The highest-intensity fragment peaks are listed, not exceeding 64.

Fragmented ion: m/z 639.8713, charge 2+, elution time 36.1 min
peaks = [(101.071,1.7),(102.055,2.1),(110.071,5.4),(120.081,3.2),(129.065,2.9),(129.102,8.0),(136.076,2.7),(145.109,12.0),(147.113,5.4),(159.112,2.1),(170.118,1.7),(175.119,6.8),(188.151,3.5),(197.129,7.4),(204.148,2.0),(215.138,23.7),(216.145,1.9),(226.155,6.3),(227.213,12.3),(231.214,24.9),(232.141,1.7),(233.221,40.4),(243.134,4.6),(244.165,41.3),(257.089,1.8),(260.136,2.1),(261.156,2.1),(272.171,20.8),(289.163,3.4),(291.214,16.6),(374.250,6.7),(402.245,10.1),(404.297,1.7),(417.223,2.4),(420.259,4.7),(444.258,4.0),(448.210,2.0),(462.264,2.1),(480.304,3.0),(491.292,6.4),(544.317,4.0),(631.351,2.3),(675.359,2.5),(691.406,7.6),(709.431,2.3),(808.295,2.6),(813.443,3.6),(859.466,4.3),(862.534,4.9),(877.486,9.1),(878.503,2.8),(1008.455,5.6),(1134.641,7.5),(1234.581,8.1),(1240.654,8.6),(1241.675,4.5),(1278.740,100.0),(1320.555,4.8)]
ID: [+144.1021]-SGIWSLAEK[+144.1021]
Reliability: 50%
Could also be: [+144.1021]-SGLWSLAEK[+144.1021] - 50%
Mass alone cannot separate the I and L versions.
Measured neutral mass: 1277.728 Da
Marked peaks for the leading candidate:
  102.055 immonium E
  145.109 cleaved tag
  204.148 a1
  232.141 b1
  289.163 b2
  291.214 y1
  374.250 a3
  402.245 b3
  420.259 y2
  491.292 y3
  631.351 precursor-NH3^2+
  675.359 b5
  691.406 y5
  859.466 b7
  877.486 y6

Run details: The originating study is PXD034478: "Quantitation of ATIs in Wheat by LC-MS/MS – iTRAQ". Organisms in this study: Triticum aestivum and Triticum turgidum subsp. durum. Sample details: material: wholemeal flour (grain); extract: total extractable protein (50% 1-propanol, Tris-HCl, DTT), tryptic peptides; itraq mix: control cultivar (114, 116) and ATI-silenced line (115, 117). The digestion used trypsin. Instrument for these spectra: Q Exactive HF.